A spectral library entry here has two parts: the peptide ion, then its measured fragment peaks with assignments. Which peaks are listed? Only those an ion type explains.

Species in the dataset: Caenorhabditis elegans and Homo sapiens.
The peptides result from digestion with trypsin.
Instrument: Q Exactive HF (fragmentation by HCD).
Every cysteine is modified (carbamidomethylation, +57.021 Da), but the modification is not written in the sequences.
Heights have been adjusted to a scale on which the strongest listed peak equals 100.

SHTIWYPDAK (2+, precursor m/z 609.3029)
225.098  100 <b2>
430.230  57 <y4>
218.150  52 <y2>
147.113  28 <y1>
110.072  27 <imm. H>
129.103  26 <y1-H2O>
326.146  24 <b3>
136.076  18 <imm. Y>
86.097  18 <imm. L/I>
197.104  16 <a2>
308.135  15 <b3-H2O>
130.087  15 <y1-NH3>
593.293  14 <y5>
84.081  13 <imm. K-NH3>
159.092  11 <imm. W>
213.087  11 <int. PD>
284.123  11 <int. PDA>
993.501  8 <y8>
779.372  8 <y6>
401.219  8 <int. TIW>
421.220  7 <b4-H2O>
207.088  7 <b2-H2O>
412.222  6 <y4-H2O>
201.123  6 <y2-NH3>
333.175  6 <y3>
200.140  6 <y2-H2O>
Confidence: 99%

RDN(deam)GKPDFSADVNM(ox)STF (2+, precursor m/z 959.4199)
387.162  100 <b3>
1204.522  30 <b11>
572.280  30 <b5>
272.136  28 <b2>
784.360  22 <b7>
602.768  20 <b11(2+)>
262.086  17 <int. NM(ox)>
1303.585  13 <b12>
709.318  12 <b13(2+)>
1417.616  11 <b13>
633.253  11 <int. PDFSAD>
931.430  10 <b8>
213.088  9 <int. PD>
267.135  8 <y2>
235.074  8 <int. M(ox)S>
927.419  8 <parent-CH4SO(2+)>
1089.490  7 <b10>
249.123  7 <y2-H2O>
370.137  7 <b3-NH3>
615.245  7 <y5>
189.087  6 <int. ST>
444.186  6 <b4>
Confidence: 99%

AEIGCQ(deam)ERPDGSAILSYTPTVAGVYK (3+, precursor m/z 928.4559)
834.479  100 <y8>
1372.588  55 <b13>
1185.616  44 <y11>
201.087  44 <b2>
935.523  42 <y9>
1485.662  29 <b14>
537.303  29 <y5>
1098.586  28 <y10>
466.268  27 <y4>
1298.689  26 <y12>
686.793  23 <b13(2+)>
677.789  23 <b13-H2O(2+)>
310.176  19 <y2>
636.367  19 <y6>
1157.492  18 <b10>
1344.580  17 <a13>
945.413  16 <b8>
251.104  15 <int. SY>
201.124  15 <int. LS>
Confidence: 90%